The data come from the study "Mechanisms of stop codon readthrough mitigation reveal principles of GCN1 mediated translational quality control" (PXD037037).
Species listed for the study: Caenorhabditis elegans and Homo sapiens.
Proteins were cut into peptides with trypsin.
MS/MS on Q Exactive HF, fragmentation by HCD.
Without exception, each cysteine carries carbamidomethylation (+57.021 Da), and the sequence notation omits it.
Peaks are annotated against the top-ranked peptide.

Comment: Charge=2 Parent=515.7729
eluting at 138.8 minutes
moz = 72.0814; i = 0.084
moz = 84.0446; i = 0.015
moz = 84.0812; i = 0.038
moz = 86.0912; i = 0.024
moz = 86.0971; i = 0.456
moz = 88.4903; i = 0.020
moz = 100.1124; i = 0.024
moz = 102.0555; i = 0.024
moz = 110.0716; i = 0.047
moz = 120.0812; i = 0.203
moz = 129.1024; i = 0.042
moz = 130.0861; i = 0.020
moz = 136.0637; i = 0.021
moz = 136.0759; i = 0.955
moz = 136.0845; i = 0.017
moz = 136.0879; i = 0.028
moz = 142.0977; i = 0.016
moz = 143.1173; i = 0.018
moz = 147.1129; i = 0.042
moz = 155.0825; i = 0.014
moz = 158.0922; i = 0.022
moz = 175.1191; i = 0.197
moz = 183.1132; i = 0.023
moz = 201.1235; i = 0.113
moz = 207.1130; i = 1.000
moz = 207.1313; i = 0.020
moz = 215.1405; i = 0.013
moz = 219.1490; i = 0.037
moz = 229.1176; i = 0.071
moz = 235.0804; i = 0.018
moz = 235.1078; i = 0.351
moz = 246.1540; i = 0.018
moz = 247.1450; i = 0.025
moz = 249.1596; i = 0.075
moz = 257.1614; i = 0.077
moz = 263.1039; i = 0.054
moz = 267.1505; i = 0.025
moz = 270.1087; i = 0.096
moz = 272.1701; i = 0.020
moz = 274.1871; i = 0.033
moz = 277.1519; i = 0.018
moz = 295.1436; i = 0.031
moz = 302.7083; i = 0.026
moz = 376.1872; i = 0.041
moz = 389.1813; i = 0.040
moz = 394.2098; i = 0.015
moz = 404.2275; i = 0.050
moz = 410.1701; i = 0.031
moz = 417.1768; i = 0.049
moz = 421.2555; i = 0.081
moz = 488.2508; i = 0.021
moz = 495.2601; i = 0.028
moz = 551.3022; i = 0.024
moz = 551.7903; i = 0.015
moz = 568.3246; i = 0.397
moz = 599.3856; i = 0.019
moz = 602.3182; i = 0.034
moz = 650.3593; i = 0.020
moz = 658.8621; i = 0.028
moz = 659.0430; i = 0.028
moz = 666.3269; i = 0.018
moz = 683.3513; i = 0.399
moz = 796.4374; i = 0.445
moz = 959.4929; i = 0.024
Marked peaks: y1 +R at 175.12, y2 +V at 274.19, y3 +F at 421.26, y4 +F at 568.32, y5 +D at 683.35, y6 +L at 796.44, y7 +Y at 959.49, b2 +AY at 235.11, y1-NH3 at 158.09, y2-NH3 at 257.16, y3-NH3 at 404.23, y4-NH3 at 551.30, y5-NH3 at 666.33, a2 at 207.11, int. LD-CO at 201.12, int. FV-CO at 219.15, int. LD at 229.12, int. FV at 247.15, int. DF at 263.10, int. FF-CO at 267.15, int. FF at 295.14, int. LDF at 376.19, int. FFV at 394.21, int. DFF at 410.17, Imm-V at 72.08, Imm-L/I at 86.10, Imm-F at 120.08, Imm-Y at 136.08
Proposed peptide: AYLDFFVR
Conf.: 0.99
PTMs: none | Monoisotopic mass: 1029.5284 Da | Mass error: +2.8 ppm | Intensity explained: 84% | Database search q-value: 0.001 | Protein match: 26S proteasome non-ATPase regulatory subunit 1 (rpn-2, Q18115) | Residues: 314-321 | Species: Caenorhabditis elegans | Measured neutral mass: 1029.531 Da | Residues the ladder does not order: none